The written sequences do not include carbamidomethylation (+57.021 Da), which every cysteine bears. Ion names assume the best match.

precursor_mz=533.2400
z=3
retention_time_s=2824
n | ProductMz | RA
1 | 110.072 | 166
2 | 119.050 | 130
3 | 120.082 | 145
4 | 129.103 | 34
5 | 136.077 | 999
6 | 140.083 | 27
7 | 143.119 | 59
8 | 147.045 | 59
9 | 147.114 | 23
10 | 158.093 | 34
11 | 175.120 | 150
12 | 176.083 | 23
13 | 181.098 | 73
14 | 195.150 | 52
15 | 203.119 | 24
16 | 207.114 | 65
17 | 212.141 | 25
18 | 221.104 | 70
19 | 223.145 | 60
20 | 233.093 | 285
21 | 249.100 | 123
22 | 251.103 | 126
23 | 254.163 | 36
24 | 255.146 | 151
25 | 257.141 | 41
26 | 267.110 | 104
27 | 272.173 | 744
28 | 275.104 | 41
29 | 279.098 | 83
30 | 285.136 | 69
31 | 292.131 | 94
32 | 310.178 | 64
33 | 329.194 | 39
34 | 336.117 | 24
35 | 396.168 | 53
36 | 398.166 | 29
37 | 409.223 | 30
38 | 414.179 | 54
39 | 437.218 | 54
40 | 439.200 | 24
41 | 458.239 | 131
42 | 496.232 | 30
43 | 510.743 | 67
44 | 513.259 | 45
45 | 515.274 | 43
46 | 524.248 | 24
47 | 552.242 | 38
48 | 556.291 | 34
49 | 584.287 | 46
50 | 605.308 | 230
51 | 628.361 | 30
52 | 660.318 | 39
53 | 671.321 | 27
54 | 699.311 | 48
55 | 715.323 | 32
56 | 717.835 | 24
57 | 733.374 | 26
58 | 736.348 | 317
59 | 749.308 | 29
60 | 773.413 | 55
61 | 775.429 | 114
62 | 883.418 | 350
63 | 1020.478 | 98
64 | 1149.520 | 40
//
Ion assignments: 175.120 [y1 +R], 272.173 [y2 +P], 458.239 [y4 +GE], 605.308 [y5 +F], 736.348 [y6 +M], 883.418 [y7 +F], 1020.478 [y8 +H], 510.743 [y8²⁺], 1149.520 [y9 +E], 660.318 [y11²⁺ +GI], 717.835 [y12²⁺ +D], 279.098 [b2 +YD], 336.117 [b3 +G], 158.093 [y1-NH3], 254.163 [y2-H2O], 255.146 [y2-NH3], 251.103 [a2], 249.100 [int. EH-H2O], 257.141 [int. HF-CO], 267.110 [int. EH], 285.136 [int. HF], 396.168 [int. EHF-H2O], 414.179 [int. EHF], 437.218 [int. GIEH], 110.072 [imm. H], 120.082 [imm. F], 136.077 [imm. Y]
Matches:
  YDGIEHFMFGEPR (prob. 90%)
Modifications: none | Monoisotopic mass: 1596.7031 Da | Explained intensity: 70% | Backbone bonds with an ion: 11 of 12 | Organism: Homo sapiens | Residues whose order the peaks leave open: G10-E11

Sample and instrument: Source organism: Homo sapiens. The data were collected using HCD fragmentation.